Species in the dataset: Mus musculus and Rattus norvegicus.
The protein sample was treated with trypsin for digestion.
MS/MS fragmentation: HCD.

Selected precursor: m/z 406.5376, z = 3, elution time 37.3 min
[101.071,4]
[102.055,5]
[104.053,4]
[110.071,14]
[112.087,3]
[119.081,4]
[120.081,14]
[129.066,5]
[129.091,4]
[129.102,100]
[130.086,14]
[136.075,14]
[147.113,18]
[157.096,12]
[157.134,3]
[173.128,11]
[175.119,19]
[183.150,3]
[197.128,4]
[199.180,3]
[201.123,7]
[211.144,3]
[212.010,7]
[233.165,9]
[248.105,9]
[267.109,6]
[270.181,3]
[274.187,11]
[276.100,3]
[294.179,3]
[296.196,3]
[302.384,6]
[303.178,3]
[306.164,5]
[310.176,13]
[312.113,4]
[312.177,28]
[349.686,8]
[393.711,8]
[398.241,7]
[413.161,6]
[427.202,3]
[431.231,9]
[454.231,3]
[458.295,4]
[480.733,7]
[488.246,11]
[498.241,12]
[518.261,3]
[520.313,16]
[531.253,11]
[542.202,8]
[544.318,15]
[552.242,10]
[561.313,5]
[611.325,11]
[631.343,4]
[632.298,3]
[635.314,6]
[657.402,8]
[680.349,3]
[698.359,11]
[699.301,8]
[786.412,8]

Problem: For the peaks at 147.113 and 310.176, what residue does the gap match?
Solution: The spacing comes out at 163.063. That corresponds to tyrosine (Y), residue mass 163.063.

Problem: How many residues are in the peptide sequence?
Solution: Residues: 10.

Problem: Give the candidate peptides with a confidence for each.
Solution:
  GVTC(pam)HEPLYK (90%)

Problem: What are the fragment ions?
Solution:
147.113	y(1)
310.176	y(2)
520.313	y(4)
786.412	y(6)
393.711	y(6)++
480.733	y(7)++
531.253	y(8)++
157.096	b(2)
130.086	y(1)-NH3
631.343	y(5)-H2O
129.102	a(2)
173.128	int(VT-CO)
183.150	int(PL-CO)
201.123	int(VT)
211.144	int(PL)
248.105	int(TC(pam)-CO)
267.109	int(HE)
276.100	int(TC(pam))
312.113	int(C(pam)H)
413.161	int(TC(pam)H)
542.202	int(TC(pam)HE)
102.055	imm. E
110.071	imm. H
136.075	imm. Y